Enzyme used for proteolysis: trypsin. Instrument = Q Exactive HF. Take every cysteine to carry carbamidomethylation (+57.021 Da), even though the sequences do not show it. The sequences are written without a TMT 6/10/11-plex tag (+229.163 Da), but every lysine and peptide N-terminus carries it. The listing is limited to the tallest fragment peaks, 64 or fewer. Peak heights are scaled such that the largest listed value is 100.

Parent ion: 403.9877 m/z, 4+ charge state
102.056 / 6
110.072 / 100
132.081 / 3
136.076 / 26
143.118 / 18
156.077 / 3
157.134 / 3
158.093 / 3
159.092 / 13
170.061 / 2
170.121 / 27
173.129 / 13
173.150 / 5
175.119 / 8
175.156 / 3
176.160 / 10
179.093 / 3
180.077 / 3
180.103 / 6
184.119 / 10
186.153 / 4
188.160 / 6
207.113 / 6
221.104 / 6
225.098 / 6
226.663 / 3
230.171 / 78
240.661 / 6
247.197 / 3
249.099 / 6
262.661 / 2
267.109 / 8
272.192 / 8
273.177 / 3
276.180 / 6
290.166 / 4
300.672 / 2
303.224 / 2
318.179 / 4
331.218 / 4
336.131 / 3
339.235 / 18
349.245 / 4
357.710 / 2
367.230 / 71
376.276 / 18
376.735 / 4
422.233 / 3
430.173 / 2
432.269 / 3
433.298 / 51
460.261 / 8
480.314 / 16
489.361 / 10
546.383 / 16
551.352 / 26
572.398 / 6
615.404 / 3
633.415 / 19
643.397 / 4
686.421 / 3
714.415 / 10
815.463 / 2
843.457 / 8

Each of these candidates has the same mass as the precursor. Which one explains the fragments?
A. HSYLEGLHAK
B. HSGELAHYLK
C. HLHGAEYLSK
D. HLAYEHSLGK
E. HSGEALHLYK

Answer: D, HLAYEHSLGK.

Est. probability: 0.99
Interpreted peaks: immonium E (102.06), immonium H (110.07), immonium Y (136.08), b(1)^2+ (184.12), internal HS (225.10), tag ion (230.17), b(2)^2+ (240.66), internal EH-18 (249.10), internal EH (267.11), b(3)^2+ (276.18), a(1) (339.24), b(4)^2+ (357.71), b(1) (367.23), y(1) (376.28), y(5)-18^2+ (376.74), b(5)^2+ (422.23), internal YEH (430.17), y(2) (433.30), b(2) (480.31), y(3) (546.38), b(3) (551.35), y(4)-18 (615.40), y(4) (633.42), a(4) (686.42), b(4) (714.42), a(5) (815.46), b(5) (843.46)